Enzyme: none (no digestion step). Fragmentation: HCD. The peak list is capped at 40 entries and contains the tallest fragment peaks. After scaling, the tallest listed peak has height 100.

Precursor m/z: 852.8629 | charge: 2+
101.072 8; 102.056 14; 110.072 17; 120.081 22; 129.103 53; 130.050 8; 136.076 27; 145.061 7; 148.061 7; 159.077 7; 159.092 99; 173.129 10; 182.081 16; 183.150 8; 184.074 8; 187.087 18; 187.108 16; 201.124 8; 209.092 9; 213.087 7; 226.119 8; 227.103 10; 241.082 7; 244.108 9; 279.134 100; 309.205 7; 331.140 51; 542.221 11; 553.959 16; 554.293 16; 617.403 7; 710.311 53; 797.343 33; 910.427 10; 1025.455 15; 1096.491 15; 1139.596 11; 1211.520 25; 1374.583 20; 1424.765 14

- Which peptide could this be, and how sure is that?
  SGWYDADLSPAGHEEA
Posterior probability: 0.99

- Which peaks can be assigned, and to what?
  [(159.092, "immonium W"), (710.311, "y7"), (331.140, "b3"), (797.343, "y8"), (136.076, "immonium Y"), (1211.520, "y12"), (1374.583, "y13"), (110.072, "immonium H"), (1025.455, "y10"), (1096.491, "y11"), (102.056, "immonium E"), (542.221, "y5"), (173.129, "int. LS-CO"), (910.427, "y9"), (244.108, "int. GW"), (226.119, "int. PAG"), (201.124, "int. LS"), (145.061, "b2")]